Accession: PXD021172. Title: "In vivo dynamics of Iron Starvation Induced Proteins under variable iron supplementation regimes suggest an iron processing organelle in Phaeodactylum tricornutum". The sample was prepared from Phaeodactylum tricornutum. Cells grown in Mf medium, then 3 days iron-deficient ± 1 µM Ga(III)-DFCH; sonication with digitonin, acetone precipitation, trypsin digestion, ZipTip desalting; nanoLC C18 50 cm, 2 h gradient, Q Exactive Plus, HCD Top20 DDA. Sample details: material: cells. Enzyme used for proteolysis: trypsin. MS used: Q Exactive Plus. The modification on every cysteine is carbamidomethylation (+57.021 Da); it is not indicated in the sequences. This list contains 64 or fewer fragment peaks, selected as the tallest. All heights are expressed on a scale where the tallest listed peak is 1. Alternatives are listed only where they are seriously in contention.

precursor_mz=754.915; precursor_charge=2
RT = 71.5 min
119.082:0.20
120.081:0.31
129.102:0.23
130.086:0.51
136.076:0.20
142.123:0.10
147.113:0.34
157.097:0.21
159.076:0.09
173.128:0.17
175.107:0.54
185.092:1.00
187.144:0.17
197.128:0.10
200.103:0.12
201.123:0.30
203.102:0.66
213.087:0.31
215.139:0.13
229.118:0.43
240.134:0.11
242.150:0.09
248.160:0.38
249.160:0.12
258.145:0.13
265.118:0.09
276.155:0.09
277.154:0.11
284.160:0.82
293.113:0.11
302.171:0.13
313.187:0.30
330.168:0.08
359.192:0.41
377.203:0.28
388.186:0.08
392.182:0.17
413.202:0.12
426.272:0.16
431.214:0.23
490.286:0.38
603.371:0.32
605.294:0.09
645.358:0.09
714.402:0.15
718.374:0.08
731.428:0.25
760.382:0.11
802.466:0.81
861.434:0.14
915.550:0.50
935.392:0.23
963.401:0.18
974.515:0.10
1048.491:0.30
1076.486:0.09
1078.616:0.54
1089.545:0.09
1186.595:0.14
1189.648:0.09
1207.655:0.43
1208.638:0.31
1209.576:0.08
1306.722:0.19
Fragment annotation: 185.092: b2-H2O, 284.160: b3-H2O, 802.466: y7, 203.102: b2, 175.107: a2, 1078.616: y9, 130.086: y1-NH3, 915.550: y8, 1207.655: y10, 229.118: int(VE), 359.192: y3-H2O, 248.160: y2, 490.286: y4, 147.113: y1, 603.371: y5, 201.123: int(TV), 313.187: int(LAQ), 377.203: y3, 731.428: y6, 129.102: y1-H2O, 431.214: b4, 136.076: immonium Y, 1306.722: y11, 173.128: int(TV-CO), 392.182: int(VEY), 426.272: int(LAQL), 714.402: y6-NH3, 302.171: b3, 413.202: b4-H2O, 200.103: int(AQ), 249.160: int(YL-CO), 293.113: int(EY), 760.382: b7-H2O, 277.154: int(YL), 242.150: int(QL), 645.358: y11-NH3++, 1189.648: y10-H2O, 265.118: int(EY-CO), 330.168: int(TVE)
Putative IDs:
  TTVEYLAQLLETK (prob. 99%)
PTMs: none; Chemical formula: C68H113N15O23; Cleavages seen: 11 of 12; Protein: Acetyl-coa carboxylase (ACC1, B7G7S4); Organism: Phaeodactylum tricornutum; Residues whose order the peaks leave open: none